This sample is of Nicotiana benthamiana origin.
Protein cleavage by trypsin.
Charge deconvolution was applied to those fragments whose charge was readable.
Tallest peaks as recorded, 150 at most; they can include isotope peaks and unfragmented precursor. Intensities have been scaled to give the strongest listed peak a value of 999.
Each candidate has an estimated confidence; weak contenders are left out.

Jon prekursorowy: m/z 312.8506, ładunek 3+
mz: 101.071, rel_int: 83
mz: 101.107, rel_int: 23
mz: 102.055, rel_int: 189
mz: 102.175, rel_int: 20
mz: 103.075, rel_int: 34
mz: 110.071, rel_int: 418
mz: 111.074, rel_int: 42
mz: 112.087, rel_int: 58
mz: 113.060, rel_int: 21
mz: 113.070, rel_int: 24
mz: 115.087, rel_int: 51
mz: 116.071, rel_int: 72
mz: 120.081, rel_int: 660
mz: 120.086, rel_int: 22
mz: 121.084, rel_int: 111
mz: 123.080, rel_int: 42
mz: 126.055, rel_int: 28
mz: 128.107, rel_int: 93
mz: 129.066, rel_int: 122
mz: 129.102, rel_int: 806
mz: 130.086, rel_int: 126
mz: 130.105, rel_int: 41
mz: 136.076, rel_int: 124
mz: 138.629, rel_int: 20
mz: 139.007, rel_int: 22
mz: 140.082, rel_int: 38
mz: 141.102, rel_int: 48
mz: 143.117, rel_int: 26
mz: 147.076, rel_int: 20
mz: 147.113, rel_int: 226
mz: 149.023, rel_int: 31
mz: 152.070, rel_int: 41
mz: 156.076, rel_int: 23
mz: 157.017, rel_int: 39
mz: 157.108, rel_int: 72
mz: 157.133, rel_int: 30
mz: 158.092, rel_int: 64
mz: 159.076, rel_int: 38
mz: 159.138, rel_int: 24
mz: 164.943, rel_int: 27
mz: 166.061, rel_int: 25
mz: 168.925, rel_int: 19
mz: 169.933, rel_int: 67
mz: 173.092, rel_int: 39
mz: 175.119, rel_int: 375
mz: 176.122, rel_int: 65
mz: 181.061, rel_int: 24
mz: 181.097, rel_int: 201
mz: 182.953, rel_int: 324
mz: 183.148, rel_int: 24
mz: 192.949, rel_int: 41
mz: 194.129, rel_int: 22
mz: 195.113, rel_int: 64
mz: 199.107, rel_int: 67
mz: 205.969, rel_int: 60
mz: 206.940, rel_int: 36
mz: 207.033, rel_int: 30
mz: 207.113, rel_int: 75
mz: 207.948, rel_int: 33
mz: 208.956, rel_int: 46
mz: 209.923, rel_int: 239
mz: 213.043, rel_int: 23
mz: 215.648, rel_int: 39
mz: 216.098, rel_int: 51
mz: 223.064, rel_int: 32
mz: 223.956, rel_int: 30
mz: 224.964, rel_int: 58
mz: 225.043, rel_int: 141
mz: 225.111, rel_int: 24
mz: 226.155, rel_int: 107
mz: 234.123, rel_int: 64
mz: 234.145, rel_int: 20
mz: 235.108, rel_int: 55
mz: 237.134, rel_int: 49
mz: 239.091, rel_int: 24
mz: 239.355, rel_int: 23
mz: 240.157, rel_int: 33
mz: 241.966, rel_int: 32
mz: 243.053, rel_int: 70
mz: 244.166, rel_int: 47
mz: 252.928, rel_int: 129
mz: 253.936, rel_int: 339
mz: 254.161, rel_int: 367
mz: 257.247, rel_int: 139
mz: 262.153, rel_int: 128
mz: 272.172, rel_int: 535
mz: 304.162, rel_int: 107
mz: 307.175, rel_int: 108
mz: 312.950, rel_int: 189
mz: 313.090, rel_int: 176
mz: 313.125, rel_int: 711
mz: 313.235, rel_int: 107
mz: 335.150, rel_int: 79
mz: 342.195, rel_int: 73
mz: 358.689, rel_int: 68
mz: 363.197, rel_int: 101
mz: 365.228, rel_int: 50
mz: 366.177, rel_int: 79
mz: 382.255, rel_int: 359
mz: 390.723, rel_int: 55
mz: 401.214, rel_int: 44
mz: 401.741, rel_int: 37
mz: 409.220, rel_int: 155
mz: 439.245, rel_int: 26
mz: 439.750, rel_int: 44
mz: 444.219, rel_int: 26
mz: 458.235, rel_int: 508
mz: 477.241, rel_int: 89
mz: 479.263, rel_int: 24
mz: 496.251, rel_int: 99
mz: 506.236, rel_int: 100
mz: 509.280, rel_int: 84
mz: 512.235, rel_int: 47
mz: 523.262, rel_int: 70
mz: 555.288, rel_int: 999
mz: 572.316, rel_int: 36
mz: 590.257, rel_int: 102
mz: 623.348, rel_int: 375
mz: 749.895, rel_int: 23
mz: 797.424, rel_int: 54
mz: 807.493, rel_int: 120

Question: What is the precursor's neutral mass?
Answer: That works out to 935.530 Da: (m/z − 1.00728) × 3.

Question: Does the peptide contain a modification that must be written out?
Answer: No, nothing to report.

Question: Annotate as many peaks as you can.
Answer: 175.119 y1 +R, 272.172 y2 +P, 401.214 y3 +E, 458.235 y4 +G, 555.288 y5 +P, 342.195 y6++ +K, 390.723 y7++ +P, 254.161 b2 +RP, 382.255 b3 +K, 240.157 b4++ +P, 157.108 y1-H2O, 158.092 y1-NH3, 237.134 b2-NH3, 365.228 b3-NH3, 307.175 precursor-NH3+++, 101.107 imm(K), 102.055 imm(E), 112.087 imm(R-NH3), 176.122 y1 iso1

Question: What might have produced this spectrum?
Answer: RPKPGEPR (confidence 0.99)